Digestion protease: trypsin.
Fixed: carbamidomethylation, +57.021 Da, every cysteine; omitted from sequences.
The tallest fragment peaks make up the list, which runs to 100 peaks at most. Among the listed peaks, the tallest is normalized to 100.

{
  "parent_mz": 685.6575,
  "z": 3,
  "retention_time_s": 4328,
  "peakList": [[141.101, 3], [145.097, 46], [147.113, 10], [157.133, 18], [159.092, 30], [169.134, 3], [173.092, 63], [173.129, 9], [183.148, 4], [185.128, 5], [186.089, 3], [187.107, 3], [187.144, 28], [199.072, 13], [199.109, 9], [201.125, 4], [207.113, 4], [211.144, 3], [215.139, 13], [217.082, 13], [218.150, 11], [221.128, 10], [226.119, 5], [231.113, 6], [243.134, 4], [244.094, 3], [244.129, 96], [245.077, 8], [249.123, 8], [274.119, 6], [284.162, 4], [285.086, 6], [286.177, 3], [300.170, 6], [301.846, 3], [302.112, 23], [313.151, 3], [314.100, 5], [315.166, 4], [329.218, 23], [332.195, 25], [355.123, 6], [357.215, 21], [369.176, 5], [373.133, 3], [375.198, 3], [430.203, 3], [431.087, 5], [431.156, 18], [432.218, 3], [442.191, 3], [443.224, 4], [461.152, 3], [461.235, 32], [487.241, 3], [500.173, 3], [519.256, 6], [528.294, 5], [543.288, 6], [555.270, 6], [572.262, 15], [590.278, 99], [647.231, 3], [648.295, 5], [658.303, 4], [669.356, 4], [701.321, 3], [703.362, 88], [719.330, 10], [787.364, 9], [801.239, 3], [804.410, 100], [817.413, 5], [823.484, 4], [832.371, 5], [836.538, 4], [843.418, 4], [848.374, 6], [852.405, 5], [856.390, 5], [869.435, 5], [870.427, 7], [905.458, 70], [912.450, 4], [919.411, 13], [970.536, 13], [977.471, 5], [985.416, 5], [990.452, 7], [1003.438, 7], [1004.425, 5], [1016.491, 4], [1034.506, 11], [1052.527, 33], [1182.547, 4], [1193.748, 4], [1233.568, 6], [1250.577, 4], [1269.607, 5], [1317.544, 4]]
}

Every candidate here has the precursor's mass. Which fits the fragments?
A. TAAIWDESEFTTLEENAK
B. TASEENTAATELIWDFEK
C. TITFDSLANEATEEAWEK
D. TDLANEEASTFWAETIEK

Choice A (TAAIWDESEFTTLEENAK).

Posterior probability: 99%
Annotation:
| m/z | ion |
|---|---|
| 147.113 | y1 +K |
| 218.150 | y2 +A |
| 332.195 | y3 +N |
| 461.235 | y4 +E |
| 590.278 | y5 +E |
| 703.362 | y6 +L |
| 804.410 | y7 +T |
| 905.458 | y8 +T |
| 1052.527 | y9 +F |
| 173.092 | b2 +TA |
| 244.129 | b3 +A |
| 357.215 | b4 +I |
| 543.288 | b5 +W |
| 787.364 | b7 +DE |
| 1003.438 | b9 +SE |
| 201.125 | y2-17 |
| 315.166 | y3-17 |
| 443.224 | y4-18 |
| 572.262 | y5-18 |
| 226.119 | b3-18 |
| 856.390 | b8-18 |
| 145.097 | a2 |
| 329.218 | a4 |
| 157.133 | int AI-28 |
| 185.128 | int AI |
| 186.089 | int NA |
| 187.144 | int TL-28 |
| 199.072 | int ES-18 |
| 215.139 | int TL |
| 217.082 | int ES |
| 221.128 | int FT-28 |
| 231.113 | int FT-18 |
| 243.134 | int LE |
| 244.094 | int EN |
| 245.077 | int DE |
| 249.123 | int FT |
| 274.119 | int WD-28 |
| 300.170 | int IW |
| 302.112 | int WD |
| 355.123 | int EEN-18 |
| 373.133 | int EEN |
| 431.156 | int WDE |
| 461.152 | int DESE |
| 159.092 | imm. W |